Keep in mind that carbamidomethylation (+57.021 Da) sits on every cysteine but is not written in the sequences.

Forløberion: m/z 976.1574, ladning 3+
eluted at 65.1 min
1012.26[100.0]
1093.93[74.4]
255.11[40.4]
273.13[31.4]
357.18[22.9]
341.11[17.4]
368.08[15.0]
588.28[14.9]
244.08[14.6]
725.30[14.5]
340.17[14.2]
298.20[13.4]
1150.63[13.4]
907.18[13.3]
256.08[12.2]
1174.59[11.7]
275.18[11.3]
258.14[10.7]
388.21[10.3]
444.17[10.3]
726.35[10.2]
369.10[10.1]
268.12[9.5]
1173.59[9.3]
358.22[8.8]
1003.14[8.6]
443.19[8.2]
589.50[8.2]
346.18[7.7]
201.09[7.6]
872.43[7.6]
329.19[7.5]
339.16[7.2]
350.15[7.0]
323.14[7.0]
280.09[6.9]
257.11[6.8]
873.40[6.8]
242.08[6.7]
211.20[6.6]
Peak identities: y_2 275.18 | y_3 388.21 | y_5 588.28 | y_7 872.43 | y_10 1173.59 | b_3 273.13 | y_2-NH3 258.14 | b_3-H2O 255.11 | b_4-H2O 368.08 | a_11 1174.59 | y_6 or b_7-NH3 725.30
Plausible peptides:
1. ANSIQDIYPLSYMQEGMLFHSLLQK (prob. 90%)
Modified residues: none
Chemical formula: C132H204N32O39S2
Theoretical neutral mass: 2925.4405 Da
Cleavages seen: 6 of 24
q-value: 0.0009
From protein: Plipastatin synthase subunit D (ppsD, P94459)
Location: 4-28
Precursor neutral mass: 2925.450 Da
Stretches of unproven order: A1-S3, I4-E15, G16-L18, F19-H20, S21-L22, Q24-K25

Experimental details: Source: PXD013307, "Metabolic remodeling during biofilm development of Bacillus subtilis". In terms of species, the sample is from Bacillus subtilis subsp. subtilis NCIB 3610 = ATCC 6051 = DSM 10. Sample conditions: strain: NCIB 3610; material: pellicle biofilm cells; time: 32 h. Cleaved with trypsin. Fragmentation: HCD. Low-resolution MS/MS; allow 0.5 m/z on fragment masses.